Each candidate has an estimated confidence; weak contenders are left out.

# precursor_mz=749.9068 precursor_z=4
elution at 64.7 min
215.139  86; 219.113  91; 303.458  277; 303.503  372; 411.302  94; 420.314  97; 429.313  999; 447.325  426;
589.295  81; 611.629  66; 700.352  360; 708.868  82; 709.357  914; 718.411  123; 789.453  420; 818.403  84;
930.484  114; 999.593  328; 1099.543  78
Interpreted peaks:
y6	718.411
y7	789.453
y9	999.593
b2	219.113
b6	589.295
b9	930.484
Leading candidate: AFADALEVIPSTLAENAGLNPIATVTELR
Match probability: 0.60
Measured neutral mass: 2995.598 Da

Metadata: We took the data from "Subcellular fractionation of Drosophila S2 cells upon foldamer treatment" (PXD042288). Species sampled: Drosophila melanogaster. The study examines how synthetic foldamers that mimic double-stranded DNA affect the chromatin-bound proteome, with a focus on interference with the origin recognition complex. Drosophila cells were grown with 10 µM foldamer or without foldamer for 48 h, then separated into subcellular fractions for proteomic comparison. Sample details: material: cultured cells; medium: Schneider's Drosophila medium; time: 48 h. Enzymatic digestion was performed using trypsin. Instrument: Q Exactive HF; fragmentation: HCD.